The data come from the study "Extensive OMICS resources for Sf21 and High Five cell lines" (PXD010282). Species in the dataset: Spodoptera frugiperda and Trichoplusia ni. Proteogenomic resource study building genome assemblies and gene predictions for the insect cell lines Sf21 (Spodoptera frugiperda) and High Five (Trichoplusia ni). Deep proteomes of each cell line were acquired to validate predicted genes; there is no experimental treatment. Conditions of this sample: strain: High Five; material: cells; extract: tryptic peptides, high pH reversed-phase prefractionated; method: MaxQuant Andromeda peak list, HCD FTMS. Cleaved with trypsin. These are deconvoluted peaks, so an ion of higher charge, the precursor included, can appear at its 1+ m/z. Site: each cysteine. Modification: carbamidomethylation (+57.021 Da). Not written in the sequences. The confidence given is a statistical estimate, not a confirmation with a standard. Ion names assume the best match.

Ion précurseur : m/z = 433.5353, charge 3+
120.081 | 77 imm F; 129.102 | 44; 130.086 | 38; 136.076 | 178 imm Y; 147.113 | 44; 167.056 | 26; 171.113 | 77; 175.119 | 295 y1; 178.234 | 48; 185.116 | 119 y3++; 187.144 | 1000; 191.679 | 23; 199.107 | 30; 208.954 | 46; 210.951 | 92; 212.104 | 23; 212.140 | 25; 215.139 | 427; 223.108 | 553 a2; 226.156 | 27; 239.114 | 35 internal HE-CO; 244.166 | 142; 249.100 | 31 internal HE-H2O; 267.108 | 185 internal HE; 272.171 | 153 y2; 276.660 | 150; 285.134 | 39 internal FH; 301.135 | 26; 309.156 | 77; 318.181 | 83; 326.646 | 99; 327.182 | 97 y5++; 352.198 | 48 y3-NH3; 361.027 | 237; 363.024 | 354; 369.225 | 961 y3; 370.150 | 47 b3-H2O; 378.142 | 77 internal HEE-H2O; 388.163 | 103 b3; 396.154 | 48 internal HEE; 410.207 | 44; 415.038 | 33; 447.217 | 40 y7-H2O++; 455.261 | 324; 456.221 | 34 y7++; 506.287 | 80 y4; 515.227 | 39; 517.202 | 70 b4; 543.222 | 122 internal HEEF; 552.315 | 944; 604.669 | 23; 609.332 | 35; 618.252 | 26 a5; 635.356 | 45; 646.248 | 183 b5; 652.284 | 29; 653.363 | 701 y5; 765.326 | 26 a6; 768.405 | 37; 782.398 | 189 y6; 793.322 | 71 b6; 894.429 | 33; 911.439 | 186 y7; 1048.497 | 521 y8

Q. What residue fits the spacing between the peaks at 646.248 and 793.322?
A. Subtraction gives 147.074, which matches the residue mass of phenylalanine (F) (147.068).

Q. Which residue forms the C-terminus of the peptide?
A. The residue is arginine (R).

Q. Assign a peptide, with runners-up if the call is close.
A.
- SYHEEFHPPR 0.99

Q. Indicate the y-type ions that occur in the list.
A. y1, y2, y3, y4, y5, y6, y7 and y8.

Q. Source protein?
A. Adenylate kinase (LOC113496813, A0A7E5VUG2, Trichoplusia ni), residues 154 to 163.